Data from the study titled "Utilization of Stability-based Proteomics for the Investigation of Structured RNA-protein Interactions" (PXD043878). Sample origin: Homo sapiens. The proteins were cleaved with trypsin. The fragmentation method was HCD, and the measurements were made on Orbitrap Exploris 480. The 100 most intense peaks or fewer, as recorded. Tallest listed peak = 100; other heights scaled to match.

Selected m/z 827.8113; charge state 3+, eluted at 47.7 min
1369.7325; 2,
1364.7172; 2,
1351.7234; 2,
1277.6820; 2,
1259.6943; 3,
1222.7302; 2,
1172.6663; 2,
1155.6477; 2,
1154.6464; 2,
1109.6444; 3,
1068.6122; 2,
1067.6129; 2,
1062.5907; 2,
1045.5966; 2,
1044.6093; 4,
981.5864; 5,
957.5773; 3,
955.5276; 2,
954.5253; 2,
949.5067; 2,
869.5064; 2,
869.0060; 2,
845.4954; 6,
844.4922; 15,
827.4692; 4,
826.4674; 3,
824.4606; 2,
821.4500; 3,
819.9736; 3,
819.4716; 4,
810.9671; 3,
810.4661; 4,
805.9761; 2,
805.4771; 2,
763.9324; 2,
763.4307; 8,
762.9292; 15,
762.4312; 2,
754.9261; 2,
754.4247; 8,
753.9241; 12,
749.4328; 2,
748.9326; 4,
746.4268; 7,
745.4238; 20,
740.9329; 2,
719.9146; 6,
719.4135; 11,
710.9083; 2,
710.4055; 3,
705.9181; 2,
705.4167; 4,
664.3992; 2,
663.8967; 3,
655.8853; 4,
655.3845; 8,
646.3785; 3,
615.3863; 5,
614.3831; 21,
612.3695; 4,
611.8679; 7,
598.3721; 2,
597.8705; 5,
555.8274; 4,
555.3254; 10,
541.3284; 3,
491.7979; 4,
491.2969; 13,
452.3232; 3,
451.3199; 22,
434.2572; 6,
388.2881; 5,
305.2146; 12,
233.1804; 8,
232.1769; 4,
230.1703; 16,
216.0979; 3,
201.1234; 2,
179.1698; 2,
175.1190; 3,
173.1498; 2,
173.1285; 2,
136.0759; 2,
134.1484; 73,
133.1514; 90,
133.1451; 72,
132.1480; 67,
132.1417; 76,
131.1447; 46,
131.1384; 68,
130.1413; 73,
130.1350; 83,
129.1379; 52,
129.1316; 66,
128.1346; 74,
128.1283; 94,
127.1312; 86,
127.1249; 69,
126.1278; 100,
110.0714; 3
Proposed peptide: [TMTpro]-EK[TMTpro]DQLSQSIVMYK[TMTpro] (confidence 0.99)
Monoisotopic mass: 2480.4130 Da
Error: -0.4 ppm
Explained intensity: 93%
Backbone bonds with an ion: 11 of 12
Protein match: Structural maintenance of chromosomes flexible hinge domain-containing protein 1 (SMCHD1, A6NHR9)
Neutral mass: 2480.412 Da
Annotation: 126.1278 reporter ion, 127.1249 reporter ion, 127.1312 reporter ion, 128.1283 reporter ion, 128.1346 reporter ion, 129.1316 reporter ion, 129.1379 reporter ion, 130.1350 reporter ion, 130.1413 reporter ion, 131.1384 reporter ion, 131.1447 reporter ion, 132.1417 reporter ion, 132.1480 reporter ion, 133.1451 reporter ion, 133.1514 reporter ion, 134.1484 reporter ion, 136.0759 imm(Y), 173.1285 internal LS-28, 201.1234 internal LS, 216.0979 internal SQ, 305.2146 whole tag, 434.2572 b1, 451.3199 y1, 452.3232 y1 iso1, 491.2969 b3(2+), 491.7979 b3(2+) iso1, 555.3254 b4(2+), 555.8274 b4(2+) iso1, 611.8679 b5(2+), 612.3695 b5(2+) iso1, 614.3831 y2, 615.3863 y2 iso1, 646.3785 b6-18(2+), 655.3845 b6(2+), 655.8853 b6(2+) iso1, 710.4055 b7-18(2+), 710.9083 b7-18(2+) iso1, 719.4135 b7(2+), 719.9146 b7(2+) iso1, 745.4238 y3, 746.4268 y3 iso1, 753.9241 b8-18(2+), 754.4247 b8-18(2+) iso1, 754.9261 b8-18(2+) iso2, 762.9292 b8(2+), 763.4307 b8(2+) iso1, 763.9324 b8(2+) iso2, 810.4661 b9-18(2+), 810.9671 b9-18(2+) iso1, 819.4716 b9(2+), 819.9736 b9(2+) iso1, 844.4922 y4, 845.4954 y4 iso1, 869.0060 b10(2+), 869.5064 b10(2+) iso1, 957.5773 y5, 981.5864 b3, 1044.6093 y6, 1109.6444 b4, 1154.6464 y7-18, 1155.6477 y7-18 iso1, 1172.6663 y7, 1222.7302 b5, 1259.6943 y8